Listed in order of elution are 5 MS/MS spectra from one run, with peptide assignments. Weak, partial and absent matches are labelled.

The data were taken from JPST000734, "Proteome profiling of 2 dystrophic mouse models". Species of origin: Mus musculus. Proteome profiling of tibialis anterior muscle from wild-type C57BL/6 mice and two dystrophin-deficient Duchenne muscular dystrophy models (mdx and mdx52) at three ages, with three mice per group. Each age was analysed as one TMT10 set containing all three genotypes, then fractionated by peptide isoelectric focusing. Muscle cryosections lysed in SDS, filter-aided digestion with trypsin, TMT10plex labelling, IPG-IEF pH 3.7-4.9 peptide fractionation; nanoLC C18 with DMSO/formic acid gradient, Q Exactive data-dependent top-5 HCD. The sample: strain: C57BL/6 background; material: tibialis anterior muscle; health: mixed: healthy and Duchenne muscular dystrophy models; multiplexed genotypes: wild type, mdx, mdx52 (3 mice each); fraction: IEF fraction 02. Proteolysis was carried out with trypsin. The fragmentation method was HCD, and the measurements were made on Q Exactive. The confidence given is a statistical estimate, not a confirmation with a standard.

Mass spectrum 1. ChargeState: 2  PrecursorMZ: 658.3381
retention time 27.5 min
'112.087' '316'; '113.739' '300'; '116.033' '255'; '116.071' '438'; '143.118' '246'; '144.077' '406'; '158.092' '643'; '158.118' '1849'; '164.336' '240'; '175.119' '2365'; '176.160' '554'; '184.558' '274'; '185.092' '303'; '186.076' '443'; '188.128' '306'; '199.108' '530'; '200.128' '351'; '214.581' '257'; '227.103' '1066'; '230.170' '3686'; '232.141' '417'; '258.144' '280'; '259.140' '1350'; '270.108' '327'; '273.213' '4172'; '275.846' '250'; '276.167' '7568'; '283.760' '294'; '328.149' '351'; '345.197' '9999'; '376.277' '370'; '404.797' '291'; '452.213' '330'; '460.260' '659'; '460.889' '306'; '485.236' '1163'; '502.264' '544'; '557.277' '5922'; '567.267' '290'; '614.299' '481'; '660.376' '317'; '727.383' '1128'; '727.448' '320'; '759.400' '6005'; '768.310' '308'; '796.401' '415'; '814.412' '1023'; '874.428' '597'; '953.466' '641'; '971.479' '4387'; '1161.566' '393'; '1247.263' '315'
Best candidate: [TMT6plex]-DPN[Deamidated]GLSPETR
Certainty: 99%
Mods: a TMT 6/10/11-plex tag on the N-terminus and deamidation on N3; Chemical formula: C52[13C]4H91N14[15N]O21; Precursor error: -0.2 ppm; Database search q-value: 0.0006; Species: Mus musculus
Peak assignments:
- immonium R-NH3, 112.087
- y1-NH3, 158.092
- y1, 175.119
- int. SP, 185.092
- int. PE-CO, 199.108
- int. PE, 227.103
- intact tag, 230.170
- int. GLS, 258.144
- y2-NH3, 259.140
- int. PN[Deamidated]G, 270.108
- y2, 276.167
- int. PET, 328.149
- b1, 345.197
- y4-NH3, 485.236
- y4, 502.264
- b3, 557.277
- b4, 614.299
- b5, 727.383
- y7, 759.400
- b6-H2O, 796.401
- b6, 814.412
- y8, 874.428
- y9-H2O, 953.466
- y9, 971.479

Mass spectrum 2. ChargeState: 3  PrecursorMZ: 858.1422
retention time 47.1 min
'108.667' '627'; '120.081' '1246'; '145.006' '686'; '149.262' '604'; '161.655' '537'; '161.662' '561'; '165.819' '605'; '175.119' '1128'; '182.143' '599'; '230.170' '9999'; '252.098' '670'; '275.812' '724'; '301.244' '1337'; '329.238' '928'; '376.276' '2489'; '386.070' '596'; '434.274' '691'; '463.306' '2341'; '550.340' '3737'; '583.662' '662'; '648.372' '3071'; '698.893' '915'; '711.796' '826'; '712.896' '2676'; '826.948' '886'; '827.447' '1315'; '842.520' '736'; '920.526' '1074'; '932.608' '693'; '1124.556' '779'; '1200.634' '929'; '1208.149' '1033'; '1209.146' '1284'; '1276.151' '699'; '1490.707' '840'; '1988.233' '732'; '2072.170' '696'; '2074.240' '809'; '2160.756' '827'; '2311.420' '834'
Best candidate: [TMT6plex]-VLW[Dioxidation]YK[TMT6plex]DEVEIQESSK[TMT6plex]
Certainty: 85%
Mods: a TMT 6/10/11-plex tag on the N-terminus, dioxidation on W3, a TMT 6/10/11-plex tag on K5 and a TMT 6/10/11-plex tag on K15; Chemical formula: C108[13C]12H189N22[15N]3O36; Precursor error: +0.3 ppm; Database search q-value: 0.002; Species: Mus musculus
Peak assignments:
- intact tag, 230.170
- a1, 301.244
- b1, 329.238
- y1, 376.276
- y2, 463.306
- y3, 550.340
- b6²⁺, 648.372
- b7²⁺, 712.896
- b9²⁺, 826.948
- b9²⁺ M+1, 827.447
- y6, 920.526

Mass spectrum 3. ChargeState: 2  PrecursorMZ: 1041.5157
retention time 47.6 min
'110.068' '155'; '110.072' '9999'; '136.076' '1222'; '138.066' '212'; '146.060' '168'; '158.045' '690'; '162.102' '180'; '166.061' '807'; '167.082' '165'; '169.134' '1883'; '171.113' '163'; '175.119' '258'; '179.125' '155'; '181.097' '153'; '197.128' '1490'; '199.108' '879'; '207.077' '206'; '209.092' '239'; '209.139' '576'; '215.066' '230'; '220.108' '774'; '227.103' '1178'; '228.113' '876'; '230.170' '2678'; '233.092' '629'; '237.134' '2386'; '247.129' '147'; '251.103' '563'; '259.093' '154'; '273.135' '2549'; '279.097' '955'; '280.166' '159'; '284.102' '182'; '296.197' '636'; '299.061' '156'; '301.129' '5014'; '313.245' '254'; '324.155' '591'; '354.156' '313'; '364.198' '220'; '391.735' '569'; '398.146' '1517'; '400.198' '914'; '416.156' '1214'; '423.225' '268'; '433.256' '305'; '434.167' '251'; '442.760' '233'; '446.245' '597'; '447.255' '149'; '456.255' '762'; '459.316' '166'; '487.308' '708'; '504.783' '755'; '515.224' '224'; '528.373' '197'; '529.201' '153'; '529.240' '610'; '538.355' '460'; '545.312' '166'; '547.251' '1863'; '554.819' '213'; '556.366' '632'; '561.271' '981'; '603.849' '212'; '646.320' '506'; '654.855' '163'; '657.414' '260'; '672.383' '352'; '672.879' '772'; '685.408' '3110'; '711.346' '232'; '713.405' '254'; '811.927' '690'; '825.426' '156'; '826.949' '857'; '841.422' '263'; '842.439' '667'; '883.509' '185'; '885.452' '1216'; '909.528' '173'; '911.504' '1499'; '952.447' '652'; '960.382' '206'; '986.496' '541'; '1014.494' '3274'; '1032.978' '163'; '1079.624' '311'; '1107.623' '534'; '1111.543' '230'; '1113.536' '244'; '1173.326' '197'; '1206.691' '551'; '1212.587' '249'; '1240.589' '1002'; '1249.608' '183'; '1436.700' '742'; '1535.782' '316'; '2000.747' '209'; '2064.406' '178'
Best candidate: [TMT6plex]-GGDPTK[Succinyl]EPEPVVHYDI
Certainty: 40%
Peak assignments:
- immonium H, 110.072
- immonium Y, 136.076
- intact tag, 230.170
- y2, 247.129
- int. PVV, 296.197
- int. PEP, 324.155
- int. VHY, 400.198
- int. HYD, 416.156
- int. PEPV, 423.225
- int. PVVH, 433.256
- int. VHYD, 515.224
- y4-H2O, 529.240
- y4, 547.251
- y5, 646.320
- int. PVVHYD, 711.346
- y7, 842.439
- b6, 885.452
- a7, 986.496
- b7, 1014.494
- b8, 1111.543
- a9, 1212.587
- b9, 1240.589
- b11, 1436.700
- b12, 1535.782

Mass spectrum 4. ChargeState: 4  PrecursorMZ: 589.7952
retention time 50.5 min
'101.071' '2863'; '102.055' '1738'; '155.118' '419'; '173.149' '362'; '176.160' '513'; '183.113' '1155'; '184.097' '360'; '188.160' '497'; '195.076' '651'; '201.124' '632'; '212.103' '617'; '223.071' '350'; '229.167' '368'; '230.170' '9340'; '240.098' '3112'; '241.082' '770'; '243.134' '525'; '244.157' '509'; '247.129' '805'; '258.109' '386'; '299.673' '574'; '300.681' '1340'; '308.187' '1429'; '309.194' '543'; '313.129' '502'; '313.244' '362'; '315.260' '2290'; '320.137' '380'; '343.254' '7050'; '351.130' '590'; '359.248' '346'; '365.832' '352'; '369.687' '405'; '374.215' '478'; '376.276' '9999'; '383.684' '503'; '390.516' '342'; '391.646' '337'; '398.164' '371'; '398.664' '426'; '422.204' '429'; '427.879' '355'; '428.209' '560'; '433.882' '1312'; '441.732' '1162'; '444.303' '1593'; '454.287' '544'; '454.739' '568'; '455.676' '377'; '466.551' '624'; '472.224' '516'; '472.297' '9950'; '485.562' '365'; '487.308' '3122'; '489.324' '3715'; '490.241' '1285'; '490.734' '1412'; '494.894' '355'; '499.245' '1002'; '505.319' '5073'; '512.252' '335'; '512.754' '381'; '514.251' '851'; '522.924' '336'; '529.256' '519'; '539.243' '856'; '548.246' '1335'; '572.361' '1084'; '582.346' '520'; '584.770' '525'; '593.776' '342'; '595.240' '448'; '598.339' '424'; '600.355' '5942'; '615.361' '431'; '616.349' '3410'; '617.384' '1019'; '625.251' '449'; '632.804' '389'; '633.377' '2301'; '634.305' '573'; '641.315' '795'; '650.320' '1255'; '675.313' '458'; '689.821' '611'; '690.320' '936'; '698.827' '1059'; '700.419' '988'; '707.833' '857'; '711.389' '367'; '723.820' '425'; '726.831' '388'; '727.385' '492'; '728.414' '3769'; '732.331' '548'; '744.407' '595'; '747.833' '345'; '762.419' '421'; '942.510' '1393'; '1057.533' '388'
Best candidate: [TMT6plex]-LEQQVDDLEGSLEQEK[TMT6plex] and a calcium ion in place of two protons (+37.947 Da), position not fixed by the fragments
Certainty: 90%
Peak assignments:
- immonium Q, 101.071
- immonium E, 102.055
- int. SL-H2O, 183.113
- int. SL, 201.124
- intact tag, 230.170
- int. EQ-H2O, 240.098
- int. LE, 243.134
- y2-H2O²⁺, 244.157
- int. EQ, 258.109
- y3-H2O²⁺, 308.187
- a1, 315.260
- b1, 343.254
- y1-NH3, 359.248
- y1, 376.276
- a2, 444.303
- b2-H2O, 454.287
- b2, 472.297
- y2-H2O, 487.308
- y2, 505.319
- y7²⁺, 529.256
- a3, 572.361
- b3-H2O, 582.346
- y8-H2O²⁺, 584.770
- y8²⁺, 593.776
- b3, 600.355
- y3-H2O, 615.361
- y3-NH3, 616.349
- y3, 633.377
- y9-H2O²⁺, 641.315
- y9²⁺, 650.320
- y10-H2O²⁺, 698.827
- a4, 700.419
- y10²⁺, 707.833
- b4-NH3, 711.389
- b4, 728.414
- b6, 942.510
- b7, 1057.533

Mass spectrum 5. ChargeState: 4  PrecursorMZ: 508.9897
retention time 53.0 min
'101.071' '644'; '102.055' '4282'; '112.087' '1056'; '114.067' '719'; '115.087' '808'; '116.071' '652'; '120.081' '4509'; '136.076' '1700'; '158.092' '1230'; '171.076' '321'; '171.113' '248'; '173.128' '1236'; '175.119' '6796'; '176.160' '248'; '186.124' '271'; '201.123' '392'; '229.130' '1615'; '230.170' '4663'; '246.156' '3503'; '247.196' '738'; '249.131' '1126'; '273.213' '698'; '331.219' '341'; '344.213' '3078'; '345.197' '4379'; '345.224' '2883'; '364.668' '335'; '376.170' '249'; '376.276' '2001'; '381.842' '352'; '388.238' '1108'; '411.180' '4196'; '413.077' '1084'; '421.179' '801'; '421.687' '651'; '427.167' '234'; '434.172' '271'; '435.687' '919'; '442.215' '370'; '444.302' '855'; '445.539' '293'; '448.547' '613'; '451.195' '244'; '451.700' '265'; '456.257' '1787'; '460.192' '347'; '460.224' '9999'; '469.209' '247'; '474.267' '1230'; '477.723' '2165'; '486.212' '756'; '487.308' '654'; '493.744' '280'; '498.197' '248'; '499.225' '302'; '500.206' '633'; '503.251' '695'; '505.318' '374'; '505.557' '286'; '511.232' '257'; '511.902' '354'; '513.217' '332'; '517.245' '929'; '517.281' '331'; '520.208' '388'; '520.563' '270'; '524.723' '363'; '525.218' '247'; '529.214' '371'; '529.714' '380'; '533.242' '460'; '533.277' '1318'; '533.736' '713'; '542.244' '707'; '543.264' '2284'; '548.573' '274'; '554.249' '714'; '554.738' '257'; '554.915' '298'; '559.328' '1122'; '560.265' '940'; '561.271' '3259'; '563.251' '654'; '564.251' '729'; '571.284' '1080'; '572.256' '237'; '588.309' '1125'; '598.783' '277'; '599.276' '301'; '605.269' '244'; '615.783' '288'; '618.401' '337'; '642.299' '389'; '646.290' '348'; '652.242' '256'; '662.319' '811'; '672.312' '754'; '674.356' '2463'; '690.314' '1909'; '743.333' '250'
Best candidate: [TMT6plex]-DDTESLEIFQNEVAR + a calcium ion in place of two protons (+37.947 Da) (site open)
Certainty: 90%
Species: Mus musculus
Peak assignments:
- immonium Q, 101.071
- immonium E, 102.055
- immonium R-NH3, 112.087
- immonium F, 120.081
- y1-NH3, 158.092
- int. VA, 171.113
- int. SL-CO, 173.128
- y1, 175.119
- int. SL, 201.123
- y2-NH3, 229.130
- intact tag, 230.170
- y2, 246.156
- b1, 345.197
- y3, 345.224
- b2-H2O, 442.215
- y4-H2O, 456.257
- b2, 460.224
- y4, 474.267
- a3, 533.277
- b3-H2O, 543.264
- b3, 561.271
- y9-H2O²⁺, 563.251
- y5-NH3, 571.284
- y9²⁺, 572.256
- y5, 588.309
- a4, 662.319
- y11²⁺, 672.312
- b4, 690.314